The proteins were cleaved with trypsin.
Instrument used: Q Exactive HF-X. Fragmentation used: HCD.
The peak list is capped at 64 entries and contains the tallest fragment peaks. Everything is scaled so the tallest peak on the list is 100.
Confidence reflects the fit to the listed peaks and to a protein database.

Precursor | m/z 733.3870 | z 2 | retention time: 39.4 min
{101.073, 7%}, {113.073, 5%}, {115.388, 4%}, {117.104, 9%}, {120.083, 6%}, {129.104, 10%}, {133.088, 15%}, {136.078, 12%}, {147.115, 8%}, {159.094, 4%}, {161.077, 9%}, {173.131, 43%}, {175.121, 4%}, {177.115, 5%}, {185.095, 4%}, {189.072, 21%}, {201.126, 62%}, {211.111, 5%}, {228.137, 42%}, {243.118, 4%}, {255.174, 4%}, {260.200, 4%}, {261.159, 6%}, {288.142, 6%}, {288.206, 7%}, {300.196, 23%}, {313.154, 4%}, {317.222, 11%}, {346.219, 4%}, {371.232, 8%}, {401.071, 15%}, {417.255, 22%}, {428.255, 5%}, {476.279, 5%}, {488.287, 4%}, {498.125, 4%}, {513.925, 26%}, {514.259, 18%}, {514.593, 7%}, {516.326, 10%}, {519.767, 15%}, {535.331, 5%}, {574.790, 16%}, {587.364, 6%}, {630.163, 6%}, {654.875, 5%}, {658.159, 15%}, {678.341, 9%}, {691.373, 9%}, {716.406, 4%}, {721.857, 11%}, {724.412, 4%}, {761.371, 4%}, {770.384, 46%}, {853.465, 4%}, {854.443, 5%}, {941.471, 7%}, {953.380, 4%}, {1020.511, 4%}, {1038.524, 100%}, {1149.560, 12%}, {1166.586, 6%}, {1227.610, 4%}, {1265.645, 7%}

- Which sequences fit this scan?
  1) SIVQPSYSQSELK (0.90)

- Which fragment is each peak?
  147.12 = y1 +K, 260.20 = y2 +L, 476.28 = y4 +SE, 691.37 = y6 +SQ, 854.44 = y7 +Y, 941.47 = y8 +S, 1038.52 = y9 +P, 519.77 = y9 2+, 1166.59 = y10 +Q, 1265.65 = y11 +V, 201.13 = b2 +SI, 300.20 = b3 +V, 428.26 = b4 +Q, 129.10 = y1-H2O, 371.23 = y3-H2O, 1020.51 = y9-H2O, 1149.56 = y10-NH3, 574.79 = y10-H2O 2+, 173.13 = a2, 185.10 = internal PS, 228.14 = internal VQ, 313.15 = internal QPS, 101.07 = Q immonium, 136.08 = Y immonium

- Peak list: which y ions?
  y1, y2, y4, y6, y7, y8, y9, y10 and y11.

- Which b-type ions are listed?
  b2, b3 and b4.